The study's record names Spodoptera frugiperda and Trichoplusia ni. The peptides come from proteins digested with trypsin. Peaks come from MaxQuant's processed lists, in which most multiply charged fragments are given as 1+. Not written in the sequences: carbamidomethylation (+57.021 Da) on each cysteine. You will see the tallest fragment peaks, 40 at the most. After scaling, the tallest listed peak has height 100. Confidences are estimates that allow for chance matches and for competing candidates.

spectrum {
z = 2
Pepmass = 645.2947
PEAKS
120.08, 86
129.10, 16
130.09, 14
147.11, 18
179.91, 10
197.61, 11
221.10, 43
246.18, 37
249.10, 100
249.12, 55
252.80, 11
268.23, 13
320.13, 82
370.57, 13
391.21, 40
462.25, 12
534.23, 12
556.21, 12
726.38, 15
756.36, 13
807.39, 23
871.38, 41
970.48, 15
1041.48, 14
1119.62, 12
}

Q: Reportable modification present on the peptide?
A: Yes (cyclisation to pyroglutamate on the N-terminus and oxidation on M9).

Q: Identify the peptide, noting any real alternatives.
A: (-17.03)-QHAVDYEGM(+15.99)LK
ID confidence: 99%

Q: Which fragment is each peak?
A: 147.11 is y1; 756.36 is y6; 871.38 is y7; 1041.48 is y9; 249.10 is b2; 320.13 is b3; 534.23 is b5; 129.10 is y1-H2O; 130.09 is y1-NH3; 807.39 is y7-CH4SO; 221.10 is a2

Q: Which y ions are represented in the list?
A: y1, y6, y7 and y9.

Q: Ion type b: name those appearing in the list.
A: b2, b3 and b5.

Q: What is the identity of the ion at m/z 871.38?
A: m/z 871.38, ion y7, the last 7 residues (DYEGMLK), charge 1+.

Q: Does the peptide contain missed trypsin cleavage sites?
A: No missed cleavages.